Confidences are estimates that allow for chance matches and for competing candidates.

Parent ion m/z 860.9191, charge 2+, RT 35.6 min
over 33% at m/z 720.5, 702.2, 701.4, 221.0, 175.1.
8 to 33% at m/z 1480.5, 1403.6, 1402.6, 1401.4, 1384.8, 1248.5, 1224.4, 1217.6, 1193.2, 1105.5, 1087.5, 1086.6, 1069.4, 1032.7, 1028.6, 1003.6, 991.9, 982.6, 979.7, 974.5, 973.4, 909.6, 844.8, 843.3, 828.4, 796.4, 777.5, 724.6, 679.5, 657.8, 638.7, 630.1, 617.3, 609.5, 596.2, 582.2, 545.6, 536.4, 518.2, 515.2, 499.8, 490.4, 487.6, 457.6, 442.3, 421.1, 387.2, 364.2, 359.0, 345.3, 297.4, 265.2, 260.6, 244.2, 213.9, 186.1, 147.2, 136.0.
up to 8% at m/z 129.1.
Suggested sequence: YGVPSMIQSQDKPDR
Estimated confidence: confident, 99%
Molecular formula: C73H117N21O25S; Monoisotopic mass: 1719.8250 Da; Error: -0.8 ppm; Share of listed intensity explained: 25%; Bonds covered: 8 of 14
Explained peaks:
* 175.1 = y1
* 221.0 = b2
* 387.2 = y3
* 515.2 = y4
* 609.5 = y10(2+)
* 701.4 = y12(2+)
* 973.4 = y8
* 1086.6 = y9
* 1217.6 = y10

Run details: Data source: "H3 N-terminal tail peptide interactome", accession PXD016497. The sample comes from Xenopus laevis. The proteins underwent trypsin digestion. MS/MS on Orbitrap Fusion, fragmentation by HCD. Low-resolution MS/MS; allow 0.5 m/z on fragment masses.